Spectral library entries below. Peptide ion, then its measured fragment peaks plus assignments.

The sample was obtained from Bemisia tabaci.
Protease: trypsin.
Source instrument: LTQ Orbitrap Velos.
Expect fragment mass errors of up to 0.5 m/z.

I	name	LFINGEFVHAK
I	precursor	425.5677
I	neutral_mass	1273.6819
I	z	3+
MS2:
233.20(141) a2
234.21(16)
261.27(118) b2
262.23(13)
301.39(21)
369.52(14)
374.38(11)
378.84(12)
394.55(35) y7++
403.48(13)
404.62(13)
408.60(13)
418.99(105)
435.25(11)
451.51(87) y8++
454.42(11)
489.35(12)
499.09(127) y9-H2O++
499.76(26)
507.90(999) y9++
508.69(12)
516.29(13)
517.31(13)
581.41(299) y10++
588.38(16)
601.30(26) y5
602.37(11) y5 isotope
787.35(21) y7
Confidence in the match: 99%

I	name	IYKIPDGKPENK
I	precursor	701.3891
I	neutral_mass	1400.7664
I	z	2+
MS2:
405.51(98) b3
433.42(49)
487.30(87) y4
490.36(23)
500.34(116) b4-H2O
501.34(25)
518.31(579) b4
519.31(134) b4 isotope
554.42(25)
563.46(135) y10++
637.47(66)
642.90(60)
645.05(55) y11++
672.36(161) y6
673.33(42) y6 isotope
678.67(39)
682.18(442)
683.53(62)
684.36(28)
692.22(196) precursor-H2O++
692.91(137)
730.41(67) b6
737.20(26)
756.30(26)
787.34(27)
819.38(24)
820.40(50)
821.35(48)
866.39(109) y8-H2O
867.36(71)
884.35(999) y8
885.33(305) y8 isotope
915.43(62) b8
916.43(25) b8 isotope
997.36(167) y9
998.38(72) y9 isotope
1125.48(35) y10
1126.44(22) y10 isotope
1141.47(32) b10
1142.56(23) b10 isotope
Confidence in the match: 99%

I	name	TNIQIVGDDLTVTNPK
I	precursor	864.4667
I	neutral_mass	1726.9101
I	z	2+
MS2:
358.50(75)
457.42(62)
459.42(124) y4
553.26(165) b5-NH3
558.27(101) y5
570.29(165) b5
652.35(247) b6-NH3
653.33(67) b6-NH3 isotope
659.36(115) y6
669.38(207) b6
670.37(56) b6 isotope
700.55(85) y13++
757.09(103) y14++
805.60(67)
846.62(68)
887.42(102) y8
959.12(422)
959.96(196)
1002.35(160) y9
1003.35(67) y9 isotope
1008.66(494)
1009.43(223)
1059.39(999) y10
1060.38(449) y10 isotope
1061.33(70)
1065.09(85)
1108.59(102)
1109.56(57)
1158.46(693) y11
1159.45(354) y11 isotope
1160.46(67)
1252.57(61) b12-NH3
1269.43(87) b12
1271.50(199) y12
1272.51(101) y12 isotope
1370.60(88) b13
1371.61(66) b13 isotope
1399.51(65) y13
1484.54(72) b14
1485.59(64) b14 isotope
Confidence in the match: 99%

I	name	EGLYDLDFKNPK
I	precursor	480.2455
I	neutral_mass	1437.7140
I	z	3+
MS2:
136.09(15)
254.20(29)
282.16(22)
317.60(35)
375.07(99) y6++
417.32(129)
418.48(140) y10+++
431.47(207) y7++
439.51(11)
445.26(181) b4-H2O
446.36(30) b4-H2O isotope
459.25(11)
462.28(58)
463.24(29)
468.02(47)
468.66(36)
471.07(51)
472.02(18)
488.86(999) y8++
489.75(14)
560.18(67) b5-H2O
561.15(22) b5-H2O isotope
564.80(12)
570.38(401) y9++
626.95(53) y10++
633.36(18)
656.24(16)
673.30(22) b6-H2O
674.39(11) b6-H2O isotope
Confidence in the match: 99%

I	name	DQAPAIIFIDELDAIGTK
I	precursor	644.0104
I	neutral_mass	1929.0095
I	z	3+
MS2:
244.23(141) b2
305.38(235)
485.56(152) b9++
489.39(172) y5
562.61(131)
596.38(403) b6
604.32(373) y6
611.91(188)
620.38(207)
623.51(169)
624.92(193)
626.29(305)
627.35(237)
632.31(623)
635.63(139)
663.80(308) b12++
668.07(204) y12++
709.37(537) b7
710.49(189) b7 isotope
717.35(352) y7
718.44(136) y7 isotope
719.33(153)
720.55(254)
731.70(153)
750.83(425)
757.10(433) b14++
777.70(269)
799.64(741)
809.01(160)
813.64(516) b15++
835.19(999)
835.97(172)
843.67(381)
844.48(255)
846.39(164) y8
856.35(359) b8
857.45(183) b8 isotope
892.65(293) b17++
961.44(329) y9
962.36(132) y9 isotope
Confidence in the match: 99%

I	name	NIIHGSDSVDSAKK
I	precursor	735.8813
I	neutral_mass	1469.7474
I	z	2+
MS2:
228.15(58) b2
341.52(93)
397.44(46)
433.47(264) y4
450.49(59)
478.38(191) b4
548.23(67) y5
556.75(81) y11-H2O++
565.89(764) y11++
604.95(102)
613.47(101) y12-H2O++
622.48(999) y12++ or b6
672.02(155)
679.06(96) y13++
683.79(52)
717.68(86)
718.58(209)
720.38(46) b7-NH3
727.15(856) precursor-H2O++
727.85(250) precursor-NH3++
849.39(43) y8
905.39(47) b9-H2O
936.38(143) y9
937.39(71) y9 isotope
975.47(63) y10-H2O
993.40(816) y10
994.46(342) y10 isotope
1038.34(318) b10
1039.36(138) b10 isotope
1112.37(69) y11-H2O
1130.38(610) y11
1131.40(291) y11 isotope
1178.44(80) b12-H2O
1179.45(79)
1196.44(146) b12
1197.44(80) b12 isotope
1243.48(138) y12
1244.49(83) y12 isotope
1324.51(110) b13
1325.55(61) b13 isotope
Confidence in the match: 99%